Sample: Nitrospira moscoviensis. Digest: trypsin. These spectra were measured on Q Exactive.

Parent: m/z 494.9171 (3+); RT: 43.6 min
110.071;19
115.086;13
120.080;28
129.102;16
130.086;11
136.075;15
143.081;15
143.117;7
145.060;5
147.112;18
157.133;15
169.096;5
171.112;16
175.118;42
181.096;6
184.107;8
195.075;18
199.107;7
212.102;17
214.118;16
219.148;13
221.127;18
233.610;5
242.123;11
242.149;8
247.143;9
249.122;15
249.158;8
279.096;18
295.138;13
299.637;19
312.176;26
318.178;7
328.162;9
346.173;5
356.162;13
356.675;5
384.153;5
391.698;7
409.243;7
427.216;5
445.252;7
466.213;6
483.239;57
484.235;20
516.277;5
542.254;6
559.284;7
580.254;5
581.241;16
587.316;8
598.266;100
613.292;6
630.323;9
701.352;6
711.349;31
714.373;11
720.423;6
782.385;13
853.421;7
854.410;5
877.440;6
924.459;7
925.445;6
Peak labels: y(1) = 175.118, y(2) = 312.176, y(4) = 483.239, y(4)++ = 242.123, y(5) = 598.266, y(5)++ = 299.637, y(6) = 711.349, y(7) = 782.385, y(7)++ = 391.698, y(8) = 853.421, y(8)++ = 427.216, y(9) = 924.459, b(2) = 212.102, b(5) = 559.284, b(6) = 630.323, b(7) = 701.352, y(4)-NH3 = 466.213, y(4)-NH3++ = 233.610, y(5)-NH3 = 581.241, b(2)-NH3 = 195.075, b(3)-H2O = 295.138, b(5)-NH3 = 542.254, b(6)-NH3 = 613.292, a(2) = 184.107, int. AA-CO = 115.086, int. AA = 143.081, int. VA-CO = 143.117, int. VA = 171.112, int. PT-H2O = 181.096, int. PT = 199.107, int. AAA = 214.118, int. FV-CO = 219.148, int. TF-CO = 221.127, int. VAA = 242.149, int. FV = 247.143, int. TF = 249.122, int. FVA = 318.178, int. PTF-H2O = 328.162, int. PTF = 346.173, int. PTFVA = 516.277, int. PTFVAA = 587.316, imm H = 110.071, imm F = 120.080
Proposed peptide: NPTFVAAALN[Deamidated]GNHR
Confidence in the match: confident
Elemental formula: C64H99N21O20 | Precursor error: -5.4 ppm | Explained intensity: 76% | Bonds covered: 9 of 13 | Organism: Nitrospira moscoviensis | Measured neutral mass: 1481.729 Da | Stretches of unproven order: N1-P2, T3-V5, G11-N12